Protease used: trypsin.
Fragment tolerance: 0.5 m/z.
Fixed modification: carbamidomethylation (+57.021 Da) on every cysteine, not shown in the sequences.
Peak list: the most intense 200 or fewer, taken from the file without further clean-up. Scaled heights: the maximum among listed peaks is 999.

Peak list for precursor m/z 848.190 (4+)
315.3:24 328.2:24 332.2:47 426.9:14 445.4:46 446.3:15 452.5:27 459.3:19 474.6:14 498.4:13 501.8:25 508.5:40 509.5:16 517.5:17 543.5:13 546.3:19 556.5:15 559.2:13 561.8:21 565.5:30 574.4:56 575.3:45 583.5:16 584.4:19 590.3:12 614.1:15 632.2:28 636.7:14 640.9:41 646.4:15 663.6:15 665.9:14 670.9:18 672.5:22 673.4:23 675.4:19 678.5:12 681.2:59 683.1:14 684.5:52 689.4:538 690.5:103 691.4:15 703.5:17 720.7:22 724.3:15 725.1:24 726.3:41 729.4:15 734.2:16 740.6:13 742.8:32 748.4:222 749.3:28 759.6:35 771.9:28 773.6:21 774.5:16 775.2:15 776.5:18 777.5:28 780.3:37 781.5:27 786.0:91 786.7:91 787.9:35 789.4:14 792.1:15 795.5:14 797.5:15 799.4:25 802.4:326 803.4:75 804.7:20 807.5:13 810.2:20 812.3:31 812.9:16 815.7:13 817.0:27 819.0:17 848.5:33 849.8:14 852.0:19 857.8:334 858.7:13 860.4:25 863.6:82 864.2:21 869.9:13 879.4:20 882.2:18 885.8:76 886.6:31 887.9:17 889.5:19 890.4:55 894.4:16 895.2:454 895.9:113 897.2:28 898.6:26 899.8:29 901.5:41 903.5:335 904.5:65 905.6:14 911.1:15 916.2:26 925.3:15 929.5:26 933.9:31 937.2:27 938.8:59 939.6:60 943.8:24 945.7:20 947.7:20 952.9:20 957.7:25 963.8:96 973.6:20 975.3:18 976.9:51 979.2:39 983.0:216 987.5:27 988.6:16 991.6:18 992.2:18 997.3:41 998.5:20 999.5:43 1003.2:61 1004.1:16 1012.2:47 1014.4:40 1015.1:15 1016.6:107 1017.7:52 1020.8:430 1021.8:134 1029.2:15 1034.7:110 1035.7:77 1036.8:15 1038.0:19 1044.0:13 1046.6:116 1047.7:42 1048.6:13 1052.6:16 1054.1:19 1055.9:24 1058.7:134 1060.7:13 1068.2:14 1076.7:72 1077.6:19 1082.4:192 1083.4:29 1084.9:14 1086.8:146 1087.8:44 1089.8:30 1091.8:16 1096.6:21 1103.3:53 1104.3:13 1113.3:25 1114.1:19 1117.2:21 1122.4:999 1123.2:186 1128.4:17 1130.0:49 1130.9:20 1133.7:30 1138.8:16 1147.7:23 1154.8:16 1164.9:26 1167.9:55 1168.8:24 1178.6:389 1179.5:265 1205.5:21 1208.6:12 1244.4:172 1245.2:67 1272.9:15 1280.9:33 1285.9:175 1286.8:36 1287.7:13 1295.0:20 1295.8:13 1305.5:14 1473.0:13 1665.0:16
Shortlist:
1. VGILHSLSGTMAISETSLKDMALMTIDEINAK | confident
Modified residues: none
Intensity explained: 47%
Measured neutral mass: 3388.731 Da
What each peak is: 332.2 y3 | 445.4 y4 | 446.3 y4 isotope | 689.4 y6 | 690.5 y6 isotope | 748.4 b22^3+ | 799.4 b16^2+ | 802.4 y7 | 803.4 y7 isotope | 863.6 b25^3+ | 903.5 y8 | 904.5 y8 isotope | 963.8 b19^2+ | 983.0 b28^3+ | 1016.6 y9-H2O | 1017.7 y9-H2O isotope | 1020.8 b20^2+ | 1034.7 y9 | 1035.7 y9 isotope | 1046.6 y19-H2O^2+ | 1082.4 b31^3+ | 1086.8 b21^2+ | 1096.6 b11 | 1122.4 b22^2+ | 1178.6 b23^2+ | 1244.4 b24^2+ | 1285.9 b25-H2O^2+